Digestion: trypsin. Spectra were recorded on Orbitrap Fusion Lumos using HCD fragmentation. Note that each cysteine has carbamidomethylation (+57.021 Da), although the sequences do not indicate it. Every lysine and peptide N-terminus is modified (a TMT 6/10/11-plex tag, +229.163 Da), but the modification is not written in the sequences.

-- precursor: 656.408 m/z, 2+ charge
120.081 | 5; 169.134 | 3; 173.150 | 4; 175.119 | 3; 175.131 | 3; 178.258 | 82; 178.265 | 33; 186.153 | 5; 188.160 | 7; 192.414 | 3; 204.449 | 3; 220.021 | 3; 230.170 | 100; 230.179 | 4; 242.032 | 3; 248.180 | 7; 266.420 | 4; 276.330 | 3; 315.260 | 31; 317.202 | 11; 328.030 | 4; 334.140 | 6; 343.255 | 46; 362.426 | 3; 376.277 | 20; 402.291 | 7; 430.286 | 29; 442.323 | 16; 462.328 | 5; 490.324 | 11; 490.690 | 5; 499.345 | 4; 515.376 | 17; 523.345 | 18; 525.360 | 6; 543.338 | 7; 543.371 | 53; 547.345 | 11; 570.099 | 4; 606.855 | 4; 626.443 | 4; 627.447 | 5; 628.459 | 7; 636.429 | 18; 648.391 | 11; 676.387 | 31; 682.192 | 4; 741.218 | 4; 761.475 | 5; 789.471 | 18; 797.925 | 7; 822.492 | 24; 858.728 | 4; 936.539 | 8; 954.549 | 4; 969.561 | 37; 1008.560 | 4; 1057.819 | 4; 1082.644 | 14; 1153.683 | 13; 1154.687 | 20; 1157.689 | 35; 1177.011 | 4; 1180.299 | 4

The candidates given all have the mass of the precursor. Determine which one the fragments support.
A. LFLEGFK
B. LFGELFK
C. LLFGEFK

Answer: B

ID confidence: confident
Fragment annotation: 376.277 = y1 | 523.345 = y2 | 636.429 = y3 | 822.492 = y5 | 969.561 = y6 | 343.255 = b1 | 490.324 = b2 | 547.345 = b3 | 676.387 = b4 | 789.471 = b5 | 936.539 = b6 | 315.260 = a1 | 462.328 = a2 | 648.391 = a4 | 761.475 = a5 | 334.140 = int FGE | 120.081 = imm. F | 230.170 = whole tag